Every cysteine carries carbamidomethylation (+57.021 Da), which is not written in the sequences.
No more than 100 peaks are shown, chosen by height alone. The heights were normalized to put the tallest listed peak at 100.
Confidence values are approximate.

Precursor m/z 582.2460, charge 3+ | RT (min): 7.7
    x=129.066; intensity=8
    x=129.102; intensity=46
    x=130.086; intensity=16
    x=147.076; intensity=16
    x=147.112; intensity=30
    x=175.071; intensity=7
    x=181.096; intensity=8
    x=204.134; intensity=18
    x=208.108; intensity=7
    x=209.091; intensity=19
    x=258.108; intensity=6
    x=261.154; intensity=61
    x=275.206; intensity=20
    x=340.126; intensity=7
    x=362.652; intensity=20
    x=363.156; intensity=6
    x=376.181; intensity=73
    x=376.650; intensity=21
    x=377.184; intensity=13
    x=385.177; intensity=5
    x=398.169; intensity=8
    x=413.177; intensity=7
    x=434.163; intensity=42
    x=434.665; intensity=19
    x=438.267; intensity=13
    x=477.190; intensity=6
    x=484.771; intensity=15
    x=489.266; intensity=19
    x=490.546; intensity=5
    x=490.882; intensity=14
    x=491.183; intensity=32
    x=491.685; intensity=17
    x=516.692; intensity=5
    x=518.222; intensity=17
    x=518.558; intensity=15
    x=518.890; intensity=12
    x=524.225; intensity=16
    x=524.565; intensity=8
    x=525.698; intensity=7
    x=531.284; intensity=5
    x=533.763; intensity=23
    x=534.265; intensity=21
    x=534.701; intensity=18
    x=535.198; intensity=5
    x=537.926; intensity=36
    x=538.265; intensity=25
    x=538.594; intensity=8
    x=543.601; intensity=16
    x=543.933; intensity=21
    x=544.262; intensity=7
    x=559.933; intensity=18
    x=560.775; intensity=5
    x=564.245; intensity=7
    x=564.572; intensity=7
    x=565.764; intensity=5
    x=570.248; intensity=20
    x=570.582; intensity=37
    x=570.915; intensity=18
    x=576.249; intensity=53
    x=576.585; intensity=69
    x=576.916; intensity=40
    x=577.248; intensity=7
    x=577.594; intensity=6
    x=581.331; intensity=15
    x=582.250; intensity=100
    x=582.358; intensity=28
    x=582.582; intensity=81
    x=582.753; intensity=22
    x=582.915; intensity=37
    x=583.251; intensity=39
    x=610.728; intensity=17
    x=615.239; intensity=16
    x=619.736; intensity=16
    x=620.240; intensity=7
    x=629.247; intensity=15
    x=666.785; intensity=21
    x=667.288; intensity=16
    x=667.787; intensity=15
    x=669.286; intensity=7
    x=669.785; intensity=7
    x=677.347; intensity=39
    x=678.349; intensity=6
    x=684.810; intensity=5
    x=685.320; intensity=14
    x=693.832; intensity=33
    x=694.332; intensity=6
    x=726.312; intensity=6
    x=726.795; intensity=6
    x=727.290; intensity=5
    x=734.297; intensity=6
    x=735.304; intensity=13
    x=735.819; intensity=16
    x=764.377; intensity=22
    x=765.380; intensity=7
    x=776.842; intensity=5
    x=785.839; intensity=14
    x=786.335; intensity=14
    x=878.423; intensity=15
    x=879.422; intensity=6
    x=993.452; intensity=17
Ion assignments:
  147.112 y(1)
  204.134 y(2)
  261.154 y(3)
  376.181 y(4)
  489.266 y(5)
  677.347 y(7)
  764.377 y(8)
  878.423 y(9)
  993.452 y(10)
  666.785 y(13)++
  490.546 y(14)+++
  785.839 y(15)++
  524.225 y(15)+++
  175.071 b(2)
  413.177 b(4)
  615.239 b(6)
  376.650 b(7)++
  434.163 b(8)++
  491.183 b(9)++
  534.701 b(10)++
  129.102 y(1)-H2O
  130.086 y(1)-NH3
  726.312 y(14)-H2O++
  726.795 y(14)-NH3++
  776.842 y(15)-H2O++
  258.108 b(3)-H2O
  525.698 b(10)-H2O++
  619.736 b(12)-H2O++
  147.076 a(2)
  576.249 p-H2O+++
  582.250 p+++
  340.126 HSD internal
  377.184 y(4) isotope
  434.665 b(8)++ isotope
  491.685 b(9)++ isotope
  524.565 y(15)+++ isotope
  535.198 b(10)++ isotope
  576.585 p-H2O+++ isotope
  576.916 p-H2O+++ 2nd isotope
  577.248 p-H2O+++ 3rd isotope
  582.582 p+++ isotope
  582.915 p+++ 2nd isotope
  583.251 p+++ 3rd isotope
  620.240 b(12)-H2O++ isotope
  667.288 y(13)++ isotope
  667.787 y(13)++ 2nd isotope
  678.349 y(7) isotope
  727.290 y(14)-NH3++ isotope
  765.380 y(8) isotope
  786.335 y(15)++ isotope
  879.422 y(9) isotope
Match: SSTHSDHDNSTSLN(deam)GGK
Match probability: 90%
Molecular formula: C67H105N23O32; Theoretical neutral mass: 1743.7296 Da; Precursor error: -7.7 ppm; Protein: KAT8 regulatory NSL complex subunit 1 (KANSL1, Q7Z3B3); Taxon: Homo sapiens; Measured neutral mass: 1743.716 Da; Order not fixed by the main ion series: S5-D6, T11-S12

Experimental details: Sample source (organism): Homo sapiens. Sample details: strain: K562; treatment: none (nuclear proteome); extract: nuclear extract, FASP digest; method: label-free, SAX fractionation; fraction: SAX pH 8. Proteolytic enzyme: trypsin. Fragmented using HCD.